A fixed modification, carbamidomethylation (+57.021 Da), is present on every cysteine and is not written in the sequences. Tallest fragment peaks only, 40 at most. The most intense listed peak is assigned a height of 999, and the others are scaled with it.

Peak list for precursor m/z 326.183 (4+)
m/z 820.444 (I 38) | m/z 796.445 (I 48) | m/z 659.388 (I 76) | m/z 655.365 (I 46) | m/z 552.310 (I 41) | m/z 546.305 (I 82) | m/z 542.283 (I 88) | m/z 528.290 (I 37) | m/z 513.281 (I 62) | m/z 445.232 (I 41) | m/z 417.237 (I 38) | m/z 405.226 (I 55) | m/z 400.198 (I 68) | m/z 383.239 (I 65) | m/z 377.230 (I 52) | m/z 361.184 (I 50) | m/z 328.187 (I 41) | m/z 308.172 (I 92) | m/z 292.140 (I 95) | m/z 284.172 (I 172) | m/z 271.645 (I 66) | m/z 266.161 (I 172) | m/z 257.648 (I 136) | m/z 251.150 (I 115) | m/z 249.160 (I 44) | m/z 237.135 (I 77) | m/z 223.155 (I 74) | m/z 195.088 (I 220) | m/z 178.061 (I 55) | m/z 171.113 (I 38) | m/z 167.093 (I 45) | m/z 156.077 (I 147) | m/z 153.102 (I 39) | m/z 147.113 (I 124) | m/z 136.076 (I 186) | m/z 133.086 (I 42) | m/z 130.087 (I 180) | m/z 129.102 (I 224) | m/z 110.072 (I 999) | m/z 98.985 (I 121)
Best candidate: TPGHLHLYVHK [very strong, 99%]
Modified residues: none
Calculated mass: 1300.7040 Da
Explained intensity: 80%
Cleavages seen: 7 of 10
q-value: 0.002
Observed mass: 1300.703 Da
Residues whose order the peaks leave open: T1-P2, G3-L5
Peaks accounted for: {"immonium H": 110.072, "y1-H2O": 129.102, "y1-NH3": 130.087, "immonium Y": 136.076, "y1": 147.113, "GH-CO internal": 167.093, "a2": 171.113, "GH internal": 195.088, "HL-CO internal": 223.155, "VH internal": 237.135, "HL internal": 251.150, "y2-H2O": 266.161, "y2": 284.172, "PGH internal": 292.140, "GHL internal": 308.172, "y3": 383.239, "YVH internal": 400.198, "PGHL internal": 405.226, "GHLH internal": 445.232, "HLYV internal": 513.281, "y4-H2O": 528.290, "PGHLH internal": 542.283, "y4": 546.305, "y9(2+)": 552.310, "PGHLHL internal": 655.365, "y5": 659.388, "y6": 796.445}

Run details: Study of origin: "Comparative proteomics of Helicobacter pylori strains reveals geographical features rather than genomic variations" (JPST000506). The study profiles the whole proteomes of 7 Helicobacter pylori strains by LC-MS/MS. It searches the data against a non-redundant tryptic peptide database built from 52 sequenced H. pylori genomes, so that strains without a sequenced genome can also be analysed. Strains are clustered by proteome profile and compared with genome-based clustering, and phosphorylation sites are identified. Sample conditions: organism: Helicobacter pylori. Enzymatic digestion was performed using trypsin.